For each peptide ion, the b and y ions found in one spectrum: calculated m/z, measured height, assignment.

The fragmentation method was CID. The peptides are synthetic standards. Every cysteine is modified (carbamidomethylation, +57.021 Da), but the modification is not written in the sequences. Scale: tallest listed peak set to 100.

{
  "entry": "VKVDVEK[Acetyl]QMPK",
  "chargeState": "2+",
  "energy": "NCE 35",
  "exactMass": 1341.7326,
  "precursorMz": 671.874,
  "mz": [1115.577,1016.508,1099.582,802.413,622.339,901.481,541.334,228.171,442.266,968.541,244.166,327.239,375.206,503.265,840.483,558.292,484.774,598.821,1196.634,451.244,550.294],
  "intensity": [100,57,39,34,30,25,14,12,11,11,10,9,9,8,7,3,2,2,2,1,1],
  "ann": ["y9+","y8+","b9+","y6+","y10++","y7+","b5+","b2+","b4+","b8+","y2+","b3+","y3+","y4+","b7+","y9++","b8++","b10++","b10+","y7++","b9++"]
}

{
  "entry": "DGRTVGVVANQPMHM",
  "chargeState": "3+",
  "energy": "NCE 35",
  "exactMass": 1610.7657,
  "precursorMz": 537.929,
  "mz": [515.211,428.238,392.719,549.289,757.312,685.363,414.678,784.431,379.160,464.212,529.273,828.349,485.259,643.269,663.335,855.468,329.157,731.865,343.185,513.747,287.117,597.815,258.109,322.138,418.158,591.792,927.418,430.204,586.294,720.366,748.877,969.511,215.606,642.315,265.140,1097.570],
  "intensity": [100,61,60,54,53,45,37,33,31,25,24,22,19,16,13,13,12,12,11,8,7,6,5,5,4,4,4,3,3,3,3,3,2,2,1,1],
  "ann": ["y4+","b9++","b8++","b11++","y6+","b7+","y7++","b8+","y6++","y8++","b5+","y7+","b10++","y5+","b13++","b9+","b3+","b14++","b7++","y9++","y2+","b12++","y4++","y5++","y3+","y11++","y8+","b4+","b6+","y13++","y14++","b10+","b4++","y12++","b5++","b11+"]
}

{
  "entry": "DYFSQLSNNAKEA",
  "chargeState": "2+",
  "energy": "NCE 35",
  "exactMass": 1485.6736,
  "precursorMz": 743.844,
  "mz": [699.320,1268.591,1140.496,604.799,754.341,634.799,1061.522,646.315,733.348,846.432,513.198,841.373,347.193,641.257,426.166,1069.458,532.273,686.331,974.490,418.230,531.265,279.098,955.416,1208.591,367.177,219.098],
  "intensity": [100,23,22,20,18,15,15,14,12,12,11,11,9,9,8,8,7,7,6,5,5,4,4,3,2,1],
  "ann": ["b12++","b11+","b10+","y11++","b6+","b11++","y10+","y6+","y7+","y8+","b4+","b7+","y3+","b5+","b3+","b9+","y5+","y12++","y9+","y4+","y10++","b2+","b8+","y11+","y7++","y2+"]
}

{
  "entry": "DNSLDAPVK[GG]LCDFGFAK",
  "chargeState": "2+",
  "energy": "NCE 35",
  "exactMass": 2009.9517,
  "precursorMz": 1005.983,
  "mz": [1395.709,733.877,957.450,698.358,1199.588,844.366,1466.746,569.308,1581.773,891.448,684.335,791.390,847.932,1442.658,616.257,1054.516,422.240,545.220,1167.600,812.378,1298.656,527.762,600.298,795.367,430.193,649.832,1327.631,1589.726,1793.816,317.109,365.218,713.310,932.930,1864.853],
  "intensity": [100,36,36,28,28,27,26,22,15,11,8,8,8,8,7,7,5,5,5,4,4,3,3,3,2,2,2,2,2,1,1,1,1,1],
  "ann": ["y11+","y12++","y8+","y11++","y9+","y7+","y12+","y5+","y13+","y15++","y6+","y13++","y14++","b12+","b6+","b9+","y4+","b5+","b10+","b8+","y10+","b9++","y9++","b13++","b4+","y10++","b11+","b13+","b15+","b3+","y3+","b7+","b16++","b16+"]
}

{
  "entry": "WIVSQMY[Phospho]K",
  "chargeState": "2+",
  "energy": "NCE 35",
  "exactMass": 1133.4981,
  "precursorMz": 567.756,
  "mz": [835.342,736.274,300.171,399.239,521.183,390.142,948.426,649.242,745.370,486.271,614.330,988.400,418.175],
  "intensity": [100,53,33,13,7,4,4,3,3,2,2,2,1],
  "ann": ["y6+","y5+","b2+","b3+","y3+","y2+","y7+","y4+","b6+","b4+","b5+","b7+","y6++"]
}

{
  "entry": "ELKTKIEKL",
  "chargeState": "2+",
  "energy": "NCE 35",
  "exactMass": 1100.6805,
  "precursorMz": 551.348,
  "mz": [485.800,486.826,430.284,731.466,260.197,502.324,842.498,859.561],
  "intensity": [100,100,25,25,12,12,12,12],
  "ann": ["b8++","y8++","y7++","y6+","y2+","y4+","b7+","y7+"]
}

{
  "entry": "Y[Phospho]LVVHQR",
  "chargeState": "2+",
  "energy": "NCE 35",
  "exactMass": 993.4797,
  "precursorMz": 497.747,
  "mz": [440.236,539.305,456.189,357.121,638.373,303.178,555.258,692.317,319.690,175.119,376.232,820.375,270.156,346.662,410.691,751.457],
  "intensity": [100,85,42,40,34,23,20,17,16,9,8,8,2,2,2,1],
  "ann": ["y3+","y4+","b3+","b2+","y5+","y2+","b4+","b5+","y5++","y1+","y6++","b6+","y4++","b5++","b6++","y6+"]
}

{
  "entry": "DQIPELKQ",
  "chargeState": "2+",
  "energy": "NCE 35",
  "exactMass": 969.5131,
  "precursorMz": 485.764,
  "mz": [614.351,244.093,357.177,727.435,696.356,824.451,275.171,388.255,147.076,583.272],
  "intensity": [100,47,38,17,7,6,5,4,2,2],
  "ann": ["y5+","b2+","b3+","y6+","b6+","b7+","y2+","y3+","y1+","b5+"]
}

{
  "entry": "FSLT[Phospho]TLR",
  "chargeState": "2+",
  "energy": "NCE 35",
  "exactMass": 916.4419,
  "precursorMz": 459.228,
  "mz": [683.349,235.108,389.251,770.381,570.265,342.178,175.119,288.203,385.694,529.206,348.192,630.253,743.338,285.636],
  "intensity": [100,50,48,37,33,26,15,15,12,4,3,3,2,1],
  "ann": ["y5+","b2+","y3+","y6+","y4+","y5++","y1+","y2+","y6++","b4+","b3+","b5+","b6+","y4++"]
}

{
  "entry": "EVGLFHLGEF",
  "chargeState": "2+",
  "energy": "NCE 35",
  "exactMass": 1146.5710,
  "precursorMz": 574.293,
  "mz": [749.362,919.467,460.237,602.293,491.753,546.292,166.086,465.234,982.499,229.118,352.150,295.129,399.224,509.771,683.351,431.727,796.435,853.457,862.446,286.140,427.232],
  "intensity": [100,34,20,16,14,14,12,12,12,7,6,5,4,4,4,3,3,3,3,2,2],
  "ann": ["y6+","y8+","y8++","y5+","b9++","b5+","y1+","y4+","b9+","b2+","y3+","y2+","b4+","y9++","b6+","y7++","b7+","b8+","y7+","b3+","b8++"]
}

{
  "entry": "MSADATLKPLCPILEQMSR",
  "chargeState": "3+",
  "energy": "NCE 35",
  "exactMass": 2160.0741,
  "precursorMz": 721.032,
  "mz": [487.260,972.008,973.514,843.458,763.377,672.344,792.934,936.490,1188.575,878.976,650.293,736.392,1015.524,690.313,876.461,594.791,699.860,567.276,950.472,756.402,1028.544,818.408,521.250,405.144,643.318,577.229,993.989,393.191,438.734,476.181,884.952,458.234,262.151,382.192,820.923,219.080,514.776,623.818,915.460,1133.544,1343.681,261.129,290.117,325.650,1285.628,1398.712,409.707],
  "intensity": [100,100,98,86,71,53,52,50,48,47,45,43,42,37,28,26,25,21,21,16,16,15,14,12,11,10,9,8,8,8,7,6,5,4,4,3,3,3,3,3,3,2,2,2,2,2,1],
  "ann": ["y8++","y17++","y8+","y14++","y6+","y11++","y13++","y16++","b11+","y15++","y5+","y12++","y18++","b7+","y7+","b11++","b13++","y9++","b17++","b14++","b10+","b8+","y4+","b4+","b12++","b6+","b18++","y3+","y7++","b5+","b16++","b9++","y2+","y6++","b15++","b2+","b10++","y10++","b9+","y9+","y11+","y4++","b3+","y5++","b12+","b13+","b8++"]
}

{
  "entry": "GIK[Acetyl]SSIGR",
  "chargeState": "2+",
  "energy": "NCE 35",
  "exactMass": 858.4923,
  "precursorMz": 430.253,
  "mz": [345.224,519.289,341.218,689.394,401.743,171.113,232.140,214.629,258.145,515.282,628.366,175.119,216.632,260.148,343.198,685.388],
  "intensity": [100,95,66,42,13,12,10,5,5,5,5,4,2,2,2,2],
  "ann": ["y3+","y5+","b3+","y6+","y7++","b2+","y2+","b4++","b5++","b5+","b6+","y1+","y4++","y5++","b7++","b7+"]
}

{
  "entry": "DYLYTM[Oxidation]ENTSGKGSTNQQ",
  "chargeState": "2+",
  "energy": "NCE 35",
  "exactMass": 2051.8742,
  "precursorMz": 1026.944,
  "mz": [953.910,819.396,906.428,831.357,887.899,1498.644,1419.610,1121.518,1007.475,1147.461,1250.561,1563.663,634.279,1234.493,1397.596,1664.711,1778.754,889.881,932.371,762.374,392.182,1476.631,490.226,555.245,803.328,656.293,749.826,1046.414,1291.515,389.178,969.431,1661.707,577.258,832.859,1906.812,782.335,699.302,738.819],
  "intensity": [100,46,43,42,39,39,34,27,25,25,22,21,20,19,19,19,17,15,15,14,13,13,9,9,9,8,8,8,7,6,6,6,4,3,3,2,1,1],
  "ann": ["b17++","y8+","y9+","y15++","y16++","y14+","b12+","y11+","y10+","b9+","y12+","b14+","y6+","b10+","y13+","b15+","b16+","b16++","b7+","y7+","b3+","b13+","y4+","b4+","b6+","b5+","y14++","b8+","b11+","y3+","y17++","y15+","y5+","b15++","b17+","b14++","y13++","b13++"]
}